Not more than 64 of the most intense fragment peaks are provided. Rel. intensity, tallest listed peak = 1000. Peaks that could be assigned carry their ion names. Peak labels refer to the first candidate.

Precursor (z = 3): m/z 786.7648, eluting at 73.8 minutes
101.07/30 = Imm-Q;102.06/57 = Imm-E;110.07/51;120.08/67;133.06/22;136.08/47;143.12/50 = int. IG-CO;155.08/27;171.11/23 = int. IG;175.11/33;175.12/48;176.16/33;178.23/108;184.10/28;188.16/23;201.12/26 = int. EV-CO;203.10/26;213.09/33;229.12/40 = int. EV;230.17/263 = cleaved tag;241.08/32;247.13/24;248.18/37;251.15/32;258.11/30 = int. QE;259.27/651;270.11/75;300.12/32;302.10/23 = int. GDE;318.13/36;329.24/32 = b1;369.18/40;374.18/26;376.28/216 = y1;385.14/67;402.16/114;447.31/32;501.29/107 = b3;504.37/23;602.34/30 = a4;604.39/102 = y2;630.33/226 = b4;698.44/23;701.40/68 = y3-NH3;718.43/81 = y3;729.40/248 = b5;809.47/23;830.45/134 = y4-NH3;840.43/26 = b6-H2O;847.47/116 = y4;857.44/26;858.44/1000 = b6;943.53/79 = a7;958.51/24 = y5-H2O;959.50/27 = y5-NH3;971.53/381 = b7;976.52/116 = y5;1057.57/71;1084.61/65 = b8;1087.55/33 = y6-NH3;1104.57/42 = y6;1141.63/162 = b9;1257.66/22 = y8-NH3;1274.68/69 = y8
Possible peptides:
- [+229.1629]-VGDEVEIIGLQEENK[+100.0160]K[+229.1629] - 90%
Chemical formula: C97[13C]8H174N22[15N]2O36
Error: -0.3 ppm
Cleavages seen: 14 of 15
Protein's organism: Bacillus subtilis
Measured neutral mass: 2357.273 Da
Residues whose order the peaks leave open: G2-D3

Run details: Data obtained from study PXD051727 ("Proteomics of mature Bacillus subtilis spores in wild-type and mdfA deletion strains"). Sampled organism(s): Bacillus subtilis PY79. Conditions of this sample: strain: PY79; material: mature spores; extract: high pH reversed-phase peptide fraction; fraction: 1. Digestion was done with trypsin. Instrument for these spectra: Orbitrap Fusion.